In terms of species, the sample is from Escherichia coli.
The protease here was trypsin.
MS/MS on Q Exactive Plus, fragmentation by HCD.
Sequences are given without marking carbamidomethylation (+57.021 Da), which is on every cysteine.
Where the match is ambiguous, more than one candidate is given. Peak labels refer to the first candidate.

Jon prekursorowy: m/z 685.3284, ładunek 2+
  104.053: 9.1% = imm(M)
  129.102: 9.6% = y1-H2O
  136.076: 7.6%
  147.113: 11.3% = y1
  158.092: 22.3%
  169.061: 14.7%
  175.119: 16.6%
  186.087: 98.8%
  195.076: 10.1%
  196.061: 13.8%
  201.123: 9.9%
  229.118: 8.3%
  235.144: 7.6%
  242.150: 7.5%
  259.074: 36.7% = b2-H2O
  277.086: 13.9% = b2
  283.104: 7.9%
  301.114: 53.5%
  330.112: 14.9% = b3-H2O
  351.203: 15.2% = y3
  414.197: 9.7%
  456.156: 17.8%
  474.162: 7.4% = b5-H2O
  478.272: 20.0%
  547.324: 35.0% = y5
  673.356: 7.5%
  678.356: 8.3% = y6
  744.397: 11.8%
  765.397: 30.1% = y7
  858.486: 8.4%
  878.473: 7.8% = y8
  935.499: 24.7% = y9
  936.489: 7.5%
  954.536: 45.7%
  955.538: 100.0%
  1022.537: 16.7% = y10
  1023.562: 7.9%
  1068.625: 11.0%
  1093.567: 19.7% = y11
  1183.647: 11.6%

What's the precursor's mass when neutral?
Evaluating 2 × (m/z − 1.00728) gives 1368.642 Da.

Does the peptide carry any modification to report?
Yes (oxidation on M2).

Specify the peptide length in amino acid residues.
13 amino acid residues.

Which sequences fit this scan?
EM(ox)ASGLSMPVGFK
Confidence: firm
Another precursor seems to contribute: NADLPLAQAAIDR/2 at m/z 684.37, with 175.119 y1, 186.087 b2, 301.114 b3, 414.197 b4, 744.397 y7, 954.536 y9